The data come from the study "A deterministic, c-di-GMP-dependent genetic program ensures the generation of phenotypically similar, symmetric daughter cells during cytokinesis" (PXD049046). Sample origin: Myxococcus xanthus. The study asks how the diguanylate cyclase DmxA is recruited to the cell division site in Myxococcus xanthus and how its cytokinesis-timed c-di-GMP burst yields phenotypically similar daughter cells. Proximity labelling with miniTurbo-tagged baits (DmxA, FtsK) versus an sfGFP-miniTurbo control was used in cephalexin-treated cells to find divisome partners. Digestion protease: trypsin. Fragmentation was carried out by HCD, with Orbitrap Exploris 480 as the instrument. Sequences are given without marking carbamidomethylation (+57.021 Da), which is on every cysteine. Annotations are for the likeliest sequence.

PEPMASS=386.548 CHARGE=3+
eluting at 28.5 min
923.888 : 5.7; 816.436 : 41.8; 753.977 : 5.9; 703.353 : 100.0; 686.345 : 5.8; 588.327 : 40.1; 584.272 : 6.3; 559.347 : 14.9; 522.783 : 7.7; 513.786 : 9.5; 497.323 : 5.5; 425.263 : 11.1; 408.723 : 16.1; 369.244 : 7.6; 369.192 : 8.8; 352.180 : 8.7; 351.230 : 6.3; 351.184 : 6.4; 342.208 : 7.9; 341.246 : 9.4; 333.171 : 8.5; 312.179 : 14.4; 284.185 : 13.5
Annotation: 312.179 y2, 425.263 y3, 588.327 y4, 703.353 y5, 352.180 y5++, 816.436 y6, 408.723 y6++, 522.783 y8++, 342.208 b3
Candidate peptides:
* IDLIDYLHR, probability 0.99
Calculated monoisotopic mass: 1156.6241 Da; Matched intensity: 68%; Backbone bonds with an ion: 6 of 8; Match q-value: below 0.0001; Measured neutral mass: 1156.622 Da